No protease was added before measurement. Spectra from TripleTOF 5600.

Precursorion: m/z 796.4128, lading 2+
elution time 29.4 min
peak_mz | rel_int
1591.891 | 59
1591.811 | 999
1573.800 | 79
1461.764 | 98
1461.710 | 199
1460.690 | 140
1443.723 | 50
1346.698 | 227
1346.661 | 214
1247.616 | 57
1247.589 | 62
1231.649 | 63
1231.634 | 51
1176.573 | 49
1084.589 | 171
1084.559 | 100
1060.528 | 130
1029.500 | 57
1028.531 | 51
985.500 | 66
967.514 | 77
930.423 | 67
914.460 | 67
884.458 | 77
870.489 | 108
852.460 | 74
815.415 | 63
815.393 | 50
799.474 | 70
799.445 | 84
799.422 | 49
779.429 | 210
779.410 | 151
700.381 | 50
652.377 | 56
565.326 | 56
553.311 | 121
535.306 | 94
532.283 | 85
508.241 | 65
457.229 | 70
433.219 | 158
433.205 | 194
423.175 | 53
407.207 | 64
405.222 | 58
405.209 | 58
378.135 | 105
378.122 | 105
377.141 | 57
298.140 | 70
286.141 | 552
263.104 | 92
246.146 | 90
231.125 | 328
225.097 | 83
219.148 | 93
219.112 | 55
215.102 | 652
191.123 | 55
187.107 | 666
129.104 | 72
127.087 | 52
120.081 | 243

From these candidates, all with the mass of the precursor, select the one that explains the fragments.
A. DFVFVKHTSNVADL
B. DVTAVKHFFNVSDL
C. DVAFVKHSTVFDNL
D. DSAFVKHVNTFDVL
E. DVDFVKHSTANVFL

Option C, DVAFVKHSTVFDNL.

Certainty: confident, 99%
Fragment matches: imm(F) 120.081; a2 187.107; b2 215.102; internal AF 219.112; internal HS 225.097; y2 246.146; internal FD 263.104; b3 286.141; a4 405.209; b4 433.205; y4 508.241; b5 532.283; b7-H2O 779.429; b8 884.458; b9-H2O 967.514; b9 985.500; y9 1060.528; b10 1084.589; b11 1231.649; b12 1346.661; b13 1460.690; precursor 1591.811